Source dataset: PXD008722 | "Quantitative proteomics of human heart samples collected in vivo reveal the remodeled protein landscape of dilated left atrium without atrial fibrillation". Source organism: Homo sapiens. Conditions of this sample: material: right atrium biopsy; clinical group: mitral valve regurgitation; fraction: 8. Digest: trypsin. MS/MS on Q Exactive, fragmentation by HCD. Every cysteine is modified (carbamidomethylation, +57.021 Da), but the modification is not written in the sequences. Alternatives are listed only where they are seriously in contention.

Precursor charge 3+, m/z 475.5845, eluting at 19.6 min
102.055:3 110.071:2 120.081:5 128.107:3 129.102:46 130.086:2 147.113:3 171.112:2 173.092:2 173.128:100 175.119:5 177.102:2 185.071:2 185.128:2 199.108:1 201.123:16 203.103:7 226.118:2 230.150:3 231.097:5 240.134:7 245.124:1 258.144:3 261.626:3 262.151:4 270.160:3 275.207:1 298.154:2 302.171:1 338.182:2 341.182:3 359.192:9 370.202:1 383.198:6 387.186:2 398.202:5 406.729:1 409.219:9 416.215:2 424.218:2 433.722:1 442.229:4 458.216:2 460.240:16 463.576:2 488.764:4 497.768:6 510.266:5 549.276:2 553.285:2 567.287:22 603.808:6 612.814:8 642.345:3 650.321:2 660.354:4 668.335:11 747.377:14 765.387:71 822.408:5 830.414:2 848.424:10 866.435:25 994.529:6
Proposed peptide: SLTEKTPTGTFSR
Estimated confidence: 99%
Molecular formula: C61H101N17O22; Backbone bonds with an ion: 11 of 12; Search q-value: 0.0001; Observed mass: 1423.732 Da
Matched peaks: 175.12 y(1), 262.15 y(2), 409.22 y(3), 510.27 y(4), 567.29 y(5), 668.34 y(6), 765.39 y(7), 383.20 y(7) 2+, 866.44 y(8), 433.72 y(8) 2+, 994.53 y(9), 497.77 y(9) 2+, 612.81 y(11) 2+, 201.12 b(2), 302.17 b(3), 660.35 b(6), 245.12 y(2)-NH3, 549.28 y(5)-H2O, 650.32 y(6)-H2O, 747.38 y(7)-H2O, 848.42 y(8)-H2O, 488.76 y(9)-H2O 2+, 553.29 y(10)-H2O 2+, 603.81 y(11)-H2O 2+, 642.35 b(6)-H2O, 370.20 b(7)-H2O 2+, 173.13 a(2), 171.11 int TP-CO, 199.11 int TP, 203.10 int TE-CO, 230.15 int KT, 231.10 int TE, 240.13 int EK-H2O, 258.14 int EK, 341.18 int TEK-H2O, 359.19 int TEK, 460.24 int TEKT, 102.06 E immonium, 120.08 F immonium